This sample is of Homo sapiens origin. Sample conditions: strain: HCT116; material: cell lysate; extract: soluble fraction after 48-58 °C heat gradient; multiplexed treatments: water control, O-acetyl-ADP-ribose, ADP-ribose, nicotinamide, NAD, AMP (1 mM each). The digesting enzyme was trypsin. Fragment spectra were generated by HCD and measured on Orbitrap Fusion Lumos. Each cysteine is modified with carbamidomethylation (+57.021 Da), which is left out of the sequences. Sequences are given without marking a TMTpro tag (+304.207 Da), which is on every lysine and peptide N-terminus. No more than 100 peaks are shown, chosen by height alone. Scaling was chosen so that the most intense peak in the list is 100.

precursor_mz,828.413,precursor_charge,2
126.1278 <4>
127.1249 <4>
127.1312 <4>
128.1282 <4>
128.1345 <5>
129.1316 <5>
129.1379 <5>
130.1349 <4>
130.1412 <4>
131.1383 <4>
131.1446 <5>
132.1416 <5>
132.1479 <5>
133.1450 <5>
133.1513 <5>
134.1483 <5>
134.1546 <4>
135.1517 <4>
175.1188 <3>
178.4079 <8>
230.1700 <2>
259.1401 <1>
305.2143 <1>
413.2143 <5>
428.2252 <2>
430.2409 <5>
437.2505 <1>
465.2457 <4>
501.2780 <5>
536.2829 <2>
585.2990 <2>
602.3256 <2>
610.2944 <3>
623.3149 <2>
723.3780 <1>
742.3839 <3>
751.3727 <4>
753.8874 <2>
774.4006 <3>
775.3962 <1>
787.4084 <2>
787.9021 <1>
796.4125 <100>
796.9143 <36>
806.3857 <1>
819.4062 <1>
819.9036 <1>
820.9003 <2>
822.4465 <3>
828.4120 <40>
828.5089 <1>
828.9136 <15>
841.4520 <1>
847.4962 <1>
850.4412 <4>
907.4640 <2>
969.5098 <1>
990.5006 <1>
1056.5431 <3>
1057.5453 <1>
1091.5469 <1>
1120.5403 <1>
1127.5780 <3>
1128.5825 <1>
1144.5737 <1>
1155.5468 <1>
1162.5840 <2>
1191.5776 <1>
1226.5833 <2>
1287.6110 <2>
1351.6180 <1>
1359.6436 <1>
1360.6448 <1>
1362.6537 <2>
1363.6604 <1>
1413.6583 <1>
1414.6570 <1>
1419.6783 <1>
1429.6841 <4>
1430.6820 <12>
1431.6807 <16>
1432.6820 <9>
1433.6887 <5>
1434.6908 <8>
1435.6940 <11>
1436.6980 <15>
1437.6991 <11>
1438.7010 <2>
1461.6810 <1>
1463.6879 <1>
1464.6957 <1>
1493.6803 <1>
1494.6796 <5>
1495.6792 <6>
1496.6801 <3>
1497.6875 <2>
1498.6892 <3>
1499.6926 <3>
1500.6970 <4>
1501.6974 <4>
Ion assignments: 126.1278 -> tag reporter; 127.1249 -> tag reporter; 127.1312 -> tag reporter; 128.1282 -> tag reporter; 128.1345 -> tag reporter; 129.1316 -> tag reporter; 129.1379 -> tag reporter; 130.1349 -> tag reporter; 130.1412 -> tag reporter; 131.1383 -> tag reporter; 131.1446 -> tag reporter; 132.1416 -> tag reporter; 132.1479 -> tag reporter; 133.1450 -> tag reporter; 133.1513 -> tag reporter; 134.1483 -> tag reporter; 134.1546 -> tag reporter; 135.1517 -> tag reporter; 175.1188 -> y1; 259.1401 -> y2-NH3; 305.2143 -> intact tag; 413.2143 -> y4-NH3; 430.2409 -> y4; 437.2505 -> a1; 465.2457 -> b1; 501.2780 -> y5; 536.2829 -> b2; 585.2990 -> y6-NH3; 602.3256 -> y6; 623.3149 -> b3; 723.3780 -> a4; 742.3839 -> y8-CH4SO; 751.3727 -> b4; 796.4125 -> prec-CH4SO^2; 796.9143 -> prec-CH4SO^2 M+1; 806.3857 -> y8; 819.4062 -> prec-H2O^2; 819.9036 -> prec-H2O^2 M+1; 822.4465 -> a5; 828.4120 -> prec^2; 828.9136 -> prec^2 M+1; 841.4520 -> y9-CH4SO; 850.4412 -> b5; 907.4640 -> b6; 969.5098 -> y10-CH4SO; 990.5006 -> b7-CH4SO; 1056.5431 -> y11-CH4SO; 1057.5453 -> y11-CH4SO M+1; 1091.5469 -> b8-CH4SO; 1120.5403 -> y11; 1127.5780 -> y12-CH4SO; 1128.5825 -> y12-CH4SO M+1; 1155.5468 -> b8; 1162.5840 -> b9-CH4SO; 1191.5776 -> y12; 1226.5833 -> b9; 1362.6537 -> b11-H2O; 1363.6604 -> b11-H2O M+1; 1463.6879 -> b12-H2O; 1464.6957 -> b12-H2O M+1
Putative peptide: CASQVGM[Oxidation]TAPGTR
How sure: confident, 99%
Mods: oxidation on M7
Chemical formula: C60[13C]7H115N19[15N]2O23S2
Calculated monoisotopic mass: 1654.8092 Da
Bonds covered: 10 of 12
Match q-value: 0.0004
Precursor neutral mass: 1654.811 Da